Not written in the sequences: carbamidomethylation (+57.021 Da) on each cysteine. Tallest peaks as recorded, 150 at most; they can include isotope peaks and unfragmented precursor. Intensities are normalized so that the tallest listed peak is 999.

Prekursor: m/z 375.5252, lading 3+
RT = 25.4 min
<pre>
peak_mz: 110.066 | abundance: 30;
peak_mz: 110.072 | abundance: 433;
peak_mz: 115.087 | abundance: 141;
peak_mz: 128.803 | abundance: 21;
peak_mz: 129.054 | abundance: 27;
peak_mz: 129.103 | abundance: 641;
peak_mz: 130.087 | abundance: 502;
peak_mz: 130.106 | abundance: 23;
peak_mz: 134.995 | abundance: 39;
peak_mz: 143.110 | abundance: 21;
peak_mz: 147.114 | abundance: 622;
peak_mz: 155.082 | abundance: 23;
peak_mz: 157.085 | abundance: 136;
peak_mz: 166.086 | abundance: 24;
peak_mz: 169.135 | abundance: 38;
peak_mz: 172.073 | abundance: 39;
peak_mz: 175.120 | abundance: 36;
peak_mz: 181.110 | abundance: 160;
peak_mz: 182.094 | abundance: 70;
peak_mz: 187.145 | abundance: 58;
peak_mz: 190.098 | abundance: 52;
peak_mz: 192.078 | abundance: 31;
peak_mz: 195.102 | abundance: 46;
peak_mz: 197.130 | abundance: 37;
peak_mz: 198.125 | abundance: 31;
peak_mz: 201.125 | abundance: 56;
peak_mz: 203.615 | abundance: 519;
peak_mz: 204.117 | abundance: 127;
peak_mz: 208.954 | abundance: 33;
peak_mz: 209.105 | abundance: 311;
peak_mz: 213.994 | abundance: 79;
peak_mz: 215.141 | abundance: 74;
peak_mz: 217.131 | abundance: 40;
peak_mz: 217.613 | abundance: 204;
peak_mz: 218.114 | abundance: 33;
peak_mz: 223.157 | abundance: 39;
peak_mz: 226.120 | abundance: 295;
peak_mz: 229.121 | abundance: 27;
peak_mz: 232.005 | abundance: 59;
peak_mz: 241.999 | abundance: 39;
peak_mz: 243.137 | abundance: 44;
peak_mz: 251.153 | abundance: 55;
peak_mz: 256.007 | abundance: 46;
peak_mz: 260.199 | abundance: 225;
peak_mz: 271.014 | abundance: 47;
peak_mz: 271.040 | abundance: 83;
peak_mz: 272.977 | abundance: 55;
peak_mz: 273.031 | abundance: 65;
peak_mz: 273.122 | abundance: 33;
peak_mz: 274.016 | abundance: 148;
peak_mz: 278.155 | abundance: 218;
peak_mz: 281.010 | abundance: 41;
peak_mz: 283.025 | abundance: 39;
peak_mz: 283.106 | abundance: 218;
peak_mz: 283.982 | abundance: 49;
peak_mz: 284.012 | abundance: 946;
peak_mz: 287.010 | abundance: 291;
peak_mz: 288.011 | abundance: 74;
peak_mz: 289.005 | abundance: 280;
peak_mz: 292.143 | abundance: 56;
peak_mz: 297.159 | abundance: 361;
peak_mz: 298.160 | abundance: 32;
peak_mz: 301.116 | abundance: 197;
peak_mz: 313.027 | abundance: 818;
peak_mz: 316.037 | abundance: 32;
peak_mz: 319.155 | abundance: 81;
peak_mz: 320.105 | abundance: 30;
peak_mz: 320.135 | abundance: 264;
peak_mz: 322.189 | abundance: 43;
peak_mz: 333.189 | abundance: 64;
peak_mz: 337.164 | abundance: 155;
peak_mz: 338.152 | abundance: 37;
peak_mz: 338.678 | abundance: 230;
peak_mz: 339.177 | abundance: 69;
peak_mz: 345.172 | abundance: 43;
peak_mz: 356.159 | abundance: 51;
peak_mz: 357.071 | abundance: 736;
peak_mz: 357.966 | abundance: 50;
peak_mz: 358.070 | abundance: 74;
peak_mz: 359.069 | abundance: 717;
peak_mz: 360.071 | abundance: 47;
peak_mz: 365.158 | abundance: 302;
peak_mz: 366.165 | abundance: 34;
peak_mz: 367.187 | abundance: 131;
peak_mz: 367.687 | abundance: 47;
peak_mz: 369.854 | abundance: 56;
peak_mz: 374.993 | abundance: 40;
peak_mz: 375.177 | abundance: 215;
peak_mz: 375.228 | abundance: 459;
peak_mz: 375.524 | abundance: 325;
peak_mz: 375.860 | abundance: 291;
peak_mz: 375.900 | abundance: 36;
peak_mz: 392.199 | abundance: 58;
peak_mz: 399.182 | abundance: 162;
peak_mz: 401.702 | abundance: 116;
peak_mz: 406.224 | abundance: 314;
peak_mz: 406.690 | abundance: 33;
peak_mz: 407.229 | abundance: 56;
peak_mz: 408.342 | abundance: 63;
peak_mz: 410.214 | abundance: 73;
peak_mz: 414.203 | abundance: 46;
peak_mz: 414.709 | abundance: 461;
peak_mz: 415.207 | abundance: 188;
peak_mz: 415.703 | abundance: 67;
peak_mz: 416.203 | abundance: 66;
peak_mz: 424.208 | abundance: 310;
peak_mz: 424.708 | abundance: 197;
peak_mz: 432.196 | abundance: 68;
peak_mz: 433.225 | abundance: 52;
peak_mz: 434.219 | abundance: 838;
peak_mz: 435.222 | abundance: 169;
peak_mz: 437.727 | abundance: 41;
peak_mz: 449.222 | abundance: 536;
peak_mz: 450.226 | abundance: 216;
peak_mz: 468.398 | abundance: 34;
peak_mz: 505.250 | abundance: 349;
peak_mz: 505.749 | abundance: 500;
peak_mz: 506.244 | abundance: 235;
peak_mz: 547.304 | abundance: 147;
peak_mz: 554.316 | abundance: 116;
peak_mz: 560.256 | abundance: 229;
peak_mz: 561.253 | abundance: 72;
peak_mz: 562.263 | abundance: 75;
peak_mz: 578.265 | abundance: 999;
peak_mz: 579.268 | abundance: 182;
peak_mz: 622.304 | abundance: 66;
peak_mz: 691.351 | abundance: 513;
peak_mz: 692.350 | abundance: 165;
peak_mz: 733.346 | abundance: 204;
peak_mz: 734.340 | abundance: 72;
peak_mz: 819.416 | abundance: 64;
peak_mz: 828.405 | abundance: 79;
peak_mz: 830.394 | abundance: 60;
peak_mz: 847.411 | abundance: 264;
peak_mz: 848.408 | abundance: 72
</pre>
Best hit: PQAHIEGNMK [firm, 99%]
Modified residues: none; Calculated mass: 1123.5444 Da; Precursor error: +8.3 ppm; Protein match: GDP-mannose 4,6 dehydratase (GMDS, O60547); Location: 72-81; Organism: Homo sapiens; Neutral mass: 1123.554 Da; Order taken from the database: P1-Q2
Explained peaks: 147.114 [y1 +K]; 278.155 [y2 +M]; 392.199 [y3 +N]; 449.222 [y4 +G]; 578.265 [y5 +E]; 691.351 [y6 +I]; 828.405 [y7 +H]; 414.709 [y7 2+]; 226.120 [b2 +PQ]; 297.159 [b3 +A]; 434.219 [b4 +H]; 217.613 [b4 2+]; 547.304 [b5 +I]; 338.678 [b6 2+ +E]; 367.187 [b7 2+ +G]; 847.411 [b8 +N]; 424.208 [b8 2+]; 129.103 [y1-H2O]; 130.087 [y1-NH3]; 432.196 [y4-NH3]; 560.256 [y5-H2O]; 505.250 [y9-H2O 2+]; 505.749 [y9-NH3 2+]; 830.394 [b8-NH3]; 198.125 [a2]; 406.224 [a4]; 819.416 [a8]; 369.854 [precursor-NH3 3+]; 375.524 [precursor 3+]; 172.073 [GN internal]; 181.110 [AH-CO internal]; 209.105 [AH internal]; 215.141 [IE-CO internal]; 223.157 [HI-CO internal]; 243.137 [IE internal]; 251.153 [HI internal]; 283.106 [EGN-H2O internal]; 301.116 [EGN internal]; 322.189 [AHI internal]; 337.164 [QAH internal]; 414.203 [IEGN internal]; 110.072 [imm H]; 130.106 [y1-H2O isotope]; 218.114 [b4 2+ isotope]; 298.160 [b3 isotope]; 339.177 [b6 2+ isotope]; 367.687 [b7 2+ isotope]; 375.860 [precursor 3+ isotope]; 407.229 [a4 isotope]; 415.207 [y7 2+ isotope]; 424.708 [b8 2+ isotope]; 435.222 [b4 isotope]; 450.226 [y4 isotope]; 579.268 [y5 isotope]; 692.350 [y6 isotope]; 848.408 [b8 isotope]

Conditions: Taxon: Homo sapiens. Fragmentation: HCD.